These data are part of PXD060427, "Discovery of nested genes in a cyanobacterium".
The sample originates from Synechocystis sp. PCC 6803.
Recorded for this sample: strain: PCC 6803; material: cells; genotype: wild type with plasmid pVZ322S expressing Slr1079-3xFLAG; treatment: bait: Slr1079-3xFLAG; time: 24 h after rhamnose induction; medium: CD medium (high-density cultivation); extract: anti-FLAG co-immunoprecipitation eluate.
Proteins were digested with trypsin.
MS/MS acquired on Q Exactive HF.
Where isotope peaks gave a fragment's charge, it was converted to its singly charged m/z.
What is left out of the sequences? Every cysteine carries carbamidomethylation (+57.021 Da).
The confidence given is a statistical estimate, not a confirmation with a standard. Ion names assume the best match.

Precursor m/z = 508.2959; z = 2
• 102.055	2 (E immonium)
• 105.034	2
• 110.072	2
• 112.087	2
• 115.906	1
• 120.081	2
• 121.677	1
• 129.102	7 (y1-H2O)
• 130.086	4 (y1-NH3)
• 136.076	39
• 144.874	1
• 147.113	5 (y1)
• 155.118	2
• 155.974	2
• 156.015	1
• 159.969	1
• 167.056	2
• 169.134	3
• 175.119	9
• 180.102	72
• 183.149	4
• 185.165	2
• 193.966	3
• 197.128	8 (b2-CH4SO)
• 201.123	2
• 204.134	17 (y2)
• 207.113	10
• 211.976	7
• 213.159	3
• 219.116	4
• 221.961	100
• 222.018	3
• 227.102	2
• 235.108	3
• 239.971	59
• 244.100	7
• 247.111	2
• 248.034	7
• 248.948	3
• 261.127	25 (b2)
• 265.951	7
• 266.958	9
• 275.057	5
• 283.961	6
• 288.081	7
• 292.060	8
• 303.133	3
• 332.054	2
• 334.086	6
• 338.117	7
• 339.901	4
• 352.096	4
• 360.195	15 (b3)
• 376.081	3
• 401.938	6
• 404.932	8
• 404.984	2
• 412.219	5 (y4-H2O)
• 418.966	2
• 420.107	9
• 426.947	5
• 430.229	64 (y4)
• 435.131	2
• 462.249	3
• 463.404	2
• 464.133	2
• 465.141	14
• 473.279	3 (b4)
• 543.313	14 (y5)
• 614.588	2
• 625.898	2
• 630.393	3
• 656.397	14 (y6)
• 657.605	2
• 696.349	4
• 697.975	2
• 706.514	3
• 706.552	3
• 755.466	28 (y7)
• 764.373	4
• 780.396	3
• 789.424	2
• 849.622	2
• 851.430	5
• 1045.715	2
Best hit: LM[+15.9949]VLLPEGK - very strong
Modifications: oxidation on M2 | Formula: C46H82N10O13S | Theoretical neutral mass: 1014.5784 Da | Precursor error: -1.1 ppm | Matched intensity: 29% | Backbone bonds with an ion: 6 of 8 | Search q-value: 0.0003 | Protein: 3-amino-5-hydroxybenzoic acid synthase (slr1140, P73264) | Species: Synechocystis sp. | Stretches of unproven order: L1-M2, P6-E7